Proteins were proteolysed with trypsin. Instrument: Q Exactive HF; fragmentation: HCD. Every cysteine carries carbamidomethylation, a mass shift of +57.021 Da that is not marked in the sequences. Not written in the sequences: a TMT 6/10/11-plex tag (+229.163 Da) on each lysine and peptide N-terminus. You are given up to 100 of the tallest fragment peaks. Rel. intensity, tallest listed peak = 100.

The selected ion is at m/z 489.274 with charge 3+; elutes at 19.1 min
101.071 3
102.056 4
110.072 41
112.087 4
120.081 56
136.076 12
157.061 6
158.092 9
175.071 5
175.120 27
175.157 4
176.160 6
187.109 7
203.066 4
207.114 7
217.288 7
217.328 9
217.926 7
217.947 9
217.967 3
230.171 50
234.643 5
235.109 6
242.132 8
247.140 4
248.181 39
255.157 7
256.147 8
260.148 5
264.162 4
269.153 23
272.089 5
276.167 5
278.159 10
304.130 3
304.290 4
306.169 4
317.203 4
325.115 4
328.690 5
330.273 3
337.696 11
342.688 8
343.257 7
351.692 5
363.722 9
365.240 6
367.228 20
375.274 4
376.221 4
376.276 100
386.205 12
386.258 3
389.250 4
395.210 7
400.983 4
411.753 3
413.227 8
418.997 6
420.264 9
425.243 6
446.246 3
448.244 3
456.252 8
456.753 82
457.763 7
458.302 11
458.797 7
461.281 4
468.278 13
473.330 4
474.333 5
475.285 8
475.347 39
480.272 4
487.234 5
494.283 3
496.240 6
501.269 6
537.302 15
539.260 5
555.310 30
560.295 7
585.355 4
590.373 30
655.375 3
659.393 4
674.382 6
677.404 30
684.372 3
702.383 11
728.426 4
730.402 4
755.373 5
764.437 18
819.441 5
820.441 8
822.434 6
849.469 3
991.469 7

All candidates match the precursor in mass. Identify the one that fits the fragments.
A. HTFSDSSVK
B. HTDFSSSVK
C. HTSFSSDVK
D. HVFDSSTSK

Option C: HTSFSSDVK. Matched b and y ions: 10 for A, 7 for B, 16 for C and 2 for D.

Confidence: 99%
Annotated peaks: 110.072 imm H, 120.081 imm F, 157.061 internal SS-H2O, 175.071 internal SS, 203.066 internal SD, 207.114 internal SF-CO, 230.171 intact tag, 234.643 b2++, 235.109 internal SF, 269.153 b3-H2O++, 278.159 b3++, 342.688 b4-H2O++, 351.692 b4++, 367.228 b1+, 376.276 y1+, 386.205 b5-H2O++, 395.210 b5++, 456.252 y6++, 468.278 b2+, 475.347 y2+, 487.234 b7-H2O++, 496.240 b7++, 537.302 b3-H2O+, 555.310 b3+, 590.373 y3+, 659.393 y4-H2O+, 674.382 a4+, 677.404 y4+, 684.372 b4-H2O+, 702.383 b4+, 764.437 y5+, 991.469 b7+